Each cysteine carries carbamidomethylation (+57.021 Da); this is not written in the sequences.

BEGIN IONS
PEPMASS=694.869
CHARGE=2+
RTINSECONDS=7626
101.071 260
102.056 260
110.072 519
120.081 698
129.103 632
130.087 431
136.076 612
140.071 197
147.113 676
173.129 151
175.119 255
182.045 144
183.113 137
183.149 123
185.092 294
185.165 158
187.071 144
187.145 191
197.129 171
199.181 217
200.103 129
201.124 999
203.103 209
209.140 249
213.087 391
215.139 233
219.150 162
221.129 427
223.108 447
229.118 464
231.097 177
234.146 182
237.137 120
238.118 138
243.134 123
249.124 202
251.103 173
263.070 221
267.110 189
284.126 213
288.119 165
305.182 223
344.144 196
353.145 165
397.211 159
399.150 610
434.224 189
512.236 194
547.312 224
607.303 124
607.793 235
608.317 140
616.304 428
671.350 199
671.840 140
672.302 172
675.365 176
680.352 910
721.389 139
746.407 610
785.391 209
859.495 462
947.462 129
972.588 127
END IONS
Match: ETADLLAQLEASK 99%
PTMs: none | Calculated monoisotopic mass: 1387.7195 Da | Share of listed intensity explained: 36% | From protein: Myosin-2 (myo-2, P12845) | Taxon: Caenorhabditis elegans | Measured neutral mass: 1387.723 Da | Residues whose order the peaks leave open: E1-T2, A3-D4
Matched peaks: y1 = 147.113; y2 = 234.146; y3 = 305.182; y4 = 434.224; y5 = 547.312; y6 = 675.365; y7 = 746.407; y8 = 859.495; y9 = 972.588; b2 = 231.097; y1-H2O = 129.103; y1-NH3 = 130.087; b2-H2O = 213.087; b3-H2O = 284.126; b4-H2O = 399.150; b5-H2O = 512.236; a1 = 102.056; a2 = 203.103; TAD internal = 288.119; imm Q = 101.071

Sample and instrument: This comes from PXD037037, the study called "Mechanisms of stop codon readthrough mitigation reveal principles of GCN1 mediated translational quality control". The study's record names Caenorhabditis elegans and Homo sapiens. Peptides were generated by digestion with trypsin. Instrument and fragmentation method: Q Exactive HF, HCD.